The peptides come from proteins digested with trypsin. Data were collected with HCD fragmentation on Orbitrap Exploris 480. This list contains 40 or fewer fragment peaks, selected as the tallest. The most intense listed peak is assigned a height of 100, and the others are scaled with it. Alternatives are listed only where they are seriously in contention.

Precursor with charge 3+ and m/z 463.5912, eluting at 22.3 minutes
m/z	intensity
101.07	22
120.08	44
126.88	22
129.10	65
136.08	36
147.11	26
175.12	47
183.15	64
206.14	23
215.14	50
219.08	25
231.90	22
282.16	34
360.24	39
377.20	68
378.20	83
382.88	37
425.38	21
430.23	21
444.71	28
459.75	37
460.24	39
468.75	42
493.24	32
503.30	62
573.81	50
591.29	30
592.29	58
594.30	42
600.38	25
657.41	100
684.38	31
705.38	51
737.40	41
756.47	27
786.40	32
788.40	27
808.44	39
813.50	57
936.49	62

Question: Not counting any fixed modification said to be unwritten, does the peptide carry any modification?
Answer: No modification to report.

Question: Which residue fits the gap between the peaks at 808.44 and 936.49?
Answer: The observed gap, 128.05, agrees with the residue mass of glutamine (Q), 128.06.

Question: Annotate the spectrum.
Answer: 101.07 (Imm-Q) | 136.08 (Imm-Y) | 175.12 (y1) | 215.14 (a2) | 360.24 (y3) | 382.88 (y10^3) | 459.75 (y8-18^2) | 460.24 (y8-17^2) | 468.75 (y8^2) | 573.81 (y10^2) | 737.40 (y6) | 808.44 (y7) | 936.49 (y8)

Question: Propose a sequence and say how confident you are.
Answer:
* ELPIQADYVGKR (near certain)